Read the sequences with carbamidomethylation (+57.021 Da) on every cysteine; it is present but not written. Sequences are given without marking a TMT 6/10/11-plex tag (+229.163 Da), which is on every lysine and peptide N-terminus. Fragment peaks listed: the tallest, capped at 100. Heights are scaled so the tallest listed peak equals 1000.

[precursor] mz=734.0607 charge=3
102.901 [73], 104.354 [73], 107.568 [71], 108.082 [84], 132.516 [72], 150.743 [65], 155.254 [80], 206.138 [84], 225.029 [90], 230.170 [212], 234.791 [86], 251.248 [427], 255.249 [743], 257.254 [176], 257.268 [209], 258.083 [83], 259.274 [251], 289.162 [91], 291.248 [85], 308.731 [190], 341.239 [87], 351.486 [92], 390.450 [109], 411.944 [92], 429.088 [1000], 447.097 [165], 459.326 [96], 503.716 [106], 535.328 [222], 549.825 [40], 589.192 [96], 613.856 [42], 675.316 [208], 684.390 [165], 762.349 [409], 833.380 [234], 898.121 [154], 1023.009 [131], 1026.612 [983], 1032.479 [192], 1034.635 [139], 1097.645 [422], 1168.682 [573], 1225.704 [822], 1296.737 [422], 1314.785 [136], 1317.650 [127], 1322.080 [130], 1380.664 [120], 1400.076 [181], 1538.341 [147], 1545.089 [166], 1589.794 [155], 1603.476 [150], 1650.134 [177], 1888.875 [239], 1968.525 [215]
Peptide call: GKPGGGNAAGAAASGAGGSGGGR
Match confidence: 90%
Elemental formula: C83[13C]8H152N30[15N]2O31 | Calculated mass: 2199.1510 Da | Error: +4.2 ppm | Intensity explained: 39% | Bonds covered: 9 of 22 | Order not shown by the fragments: G1-N7, G15-G20, G21-R23
Ion assignments: whole tag at 230.17; y3 at 289.16; y9 at 675.32; b12++ at 684.39; y10 at 762.35; y11 at 833.38; b7 at 1026.61; y14 at 1032.48; b8 at 1097.65; b9 at 1168.68; b10 at 1225.70; b11 at 1296.74

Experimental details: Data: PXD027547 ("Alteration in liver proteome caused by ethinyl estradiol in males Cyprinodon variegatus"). The sample was taken from Cyprinodon variegatus. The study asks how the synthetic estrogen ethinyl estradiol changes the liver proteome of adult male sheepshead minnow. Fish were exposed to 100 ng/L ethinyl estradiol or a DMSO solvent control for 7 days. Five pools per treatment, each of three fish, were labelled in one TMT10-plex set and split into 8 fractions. Experimental condition: run type: fraction series; material: liver; sex: male; TMT mix: 5 ethinyl estradiol 100 ng/L pools and 5 solvent control (DMSO) pools; time: 7 days exposure. The protease here was trypsin. Instrument = LTQ Orbitrap Elite.